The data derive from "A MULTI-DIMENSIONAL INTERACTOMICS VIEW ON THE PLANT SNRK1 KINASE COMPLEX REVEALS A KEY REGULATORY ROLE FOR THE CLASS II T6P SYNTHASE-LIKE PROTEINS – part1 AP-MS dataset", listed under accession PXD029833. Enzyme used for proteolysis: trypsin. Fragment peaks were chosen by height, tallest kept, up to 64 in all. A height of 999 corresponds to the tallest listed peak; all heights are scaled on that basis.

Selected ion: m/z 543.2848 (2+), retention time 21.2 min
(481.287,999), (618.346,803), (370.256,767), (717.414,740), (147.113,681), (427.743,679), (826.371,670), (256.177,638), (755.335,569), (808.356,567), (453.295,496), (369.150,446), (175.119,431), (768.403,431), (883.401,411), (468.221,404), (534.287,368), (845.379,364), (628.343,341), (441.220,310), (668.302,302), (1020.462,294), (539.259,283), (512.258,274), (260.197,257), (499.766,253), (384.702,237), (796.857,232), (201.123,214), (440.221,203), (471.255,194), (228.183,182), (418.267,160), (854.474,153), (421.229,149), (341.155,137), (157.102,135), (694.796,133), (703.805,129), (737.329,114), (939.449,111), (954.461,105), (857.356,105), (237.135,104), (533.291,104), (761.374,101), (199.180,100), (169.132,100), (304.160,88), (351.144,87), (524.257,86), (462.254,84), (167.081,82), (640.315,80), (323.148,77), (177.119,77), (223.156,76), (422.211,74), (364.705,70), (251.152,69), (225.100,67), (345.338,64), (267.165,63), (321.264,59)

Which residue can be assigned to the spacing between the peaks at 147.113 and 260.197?
The step is 113.084; leucine or isoleucine (L/I) has residue mass 113.084 and matches it.

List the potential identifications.
SGSHVAESALK
Confidence: very strong

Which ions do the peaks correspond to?
y1 at 147.113, int. SH at 225.100, int. HV at 237.135, y2 at 260.197, a4 at 341.155, b4-H2O at 351.144, b4 at 369.150, y4 at 418.267, y8++ at 427.743, y9-H2O++ at 462.254, b5 at 468.221, y9++ at 471.255, y10++ at 499.766, b6 at 539.259, y6 at 618.346, b7 at 668.302, y7 at 717.414, b8-H2O at 737.329, b8 at 755.335, b9-H2O at 808.356, b9 at 826.371, y8 at 854.474, b10 at 939.449

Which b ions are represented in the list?
b4, b5, b6, b7, b8, b9 and b10.

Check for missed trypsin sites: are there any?
No site was missed.

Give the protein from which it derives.
Pumilio homolog 23 (APUM23, Q9C552), residues 172 to 182 (shared; other genes: 4).